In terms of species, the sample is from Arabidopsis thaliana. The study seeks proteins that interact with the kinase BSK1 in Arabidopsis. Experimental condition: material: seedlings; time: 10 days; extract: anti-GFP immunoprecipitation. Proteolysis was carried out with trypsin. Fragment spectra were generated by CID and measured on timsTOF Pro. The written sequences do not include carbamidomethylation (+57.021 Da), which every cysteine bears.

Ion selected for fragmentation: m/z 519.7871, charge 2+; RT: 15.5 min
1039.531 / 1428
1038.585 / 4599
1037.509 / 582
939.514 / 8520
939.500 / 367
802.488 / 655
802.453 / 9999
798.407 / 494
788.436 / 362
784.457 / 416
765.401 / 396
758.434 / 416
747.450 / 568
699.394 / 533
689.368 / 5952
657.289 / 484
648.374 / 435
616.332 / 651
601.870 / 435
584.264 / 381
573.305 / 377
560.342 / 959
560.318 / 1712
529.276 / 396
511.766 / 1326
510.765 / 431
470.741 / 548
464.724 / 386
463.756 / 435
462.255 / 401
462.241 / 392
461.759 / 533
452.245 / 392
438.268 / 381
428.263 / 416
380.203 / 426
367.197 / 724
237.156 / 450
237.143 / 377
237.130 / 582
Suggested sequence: VHLENATVR, high, 98%
Modified residues: none
Calculated monoisotopic mass: 1037.5618 Da
Explained intensity: 49%
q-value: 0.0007
Protein: Coatomer subunit gamma (At4g34450, Q0WW26)
Observed mass: 1037.560 Da
Order taken from the database: N5-T7, V8-R9
Fragment matches: y5 = 560.318, y6 = 689.368, y7 = 802.453, y8 = 939.500, b2 = 237.130, b7 = 765.401, y4-H2O = 428.263, precursor = 1038.585